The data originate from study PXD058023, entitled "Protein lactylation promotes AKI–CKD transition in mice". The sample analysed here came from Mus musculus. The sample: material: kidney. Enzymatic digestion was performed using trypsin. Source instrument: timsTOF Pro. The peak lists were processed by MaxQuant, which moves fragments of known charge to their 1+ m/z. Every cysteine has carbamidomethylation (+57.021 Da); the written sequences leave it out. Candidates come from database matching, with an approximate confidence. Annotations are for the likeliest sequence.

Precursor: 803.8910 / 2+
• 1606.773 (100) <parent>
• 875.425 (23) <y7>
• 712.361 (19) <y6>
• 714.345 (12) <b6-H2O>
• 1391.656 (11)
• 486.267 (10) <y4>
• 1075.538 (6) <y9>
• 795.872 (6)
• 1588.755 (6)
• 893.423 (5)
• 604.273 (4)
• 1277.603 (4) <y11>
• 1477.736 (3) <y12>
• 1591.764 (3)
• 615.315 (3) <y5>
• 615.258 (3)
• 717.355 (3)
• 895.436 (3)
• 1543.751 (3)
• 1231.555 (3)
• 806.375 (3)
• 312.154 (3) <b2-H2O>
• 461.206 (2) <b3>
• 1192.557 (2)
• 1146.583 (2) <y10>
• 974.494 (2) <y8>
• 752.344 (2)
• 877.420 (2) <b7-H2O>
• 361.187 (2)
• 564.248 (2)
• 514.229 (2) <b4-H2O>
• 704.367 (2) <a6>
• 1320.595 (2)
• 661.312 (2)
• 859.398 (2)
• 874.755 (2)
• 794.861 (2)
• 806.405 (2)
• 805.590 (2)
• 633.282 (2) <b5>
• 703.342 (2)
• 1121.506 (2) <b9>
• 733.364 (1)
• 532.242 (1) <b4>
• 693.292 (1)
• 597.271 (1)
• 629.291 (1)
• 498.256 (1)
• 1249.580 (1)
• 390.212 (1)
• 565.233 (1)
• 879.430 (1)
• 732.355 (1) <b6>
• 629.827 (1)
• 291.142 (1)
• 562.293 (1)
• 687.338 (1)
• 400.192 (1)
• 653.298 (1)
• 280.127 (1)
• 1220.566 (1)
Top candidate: EK[Lactyl]MATVYPEPQNK [90%]
Chemical formula: C70H111N17O24S; Matched intensity: 68%; Backbone bonds with an ion: 9 of 12; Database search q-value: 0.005; Taxon: Mus musculus; Neutral mass: 1605.767 Da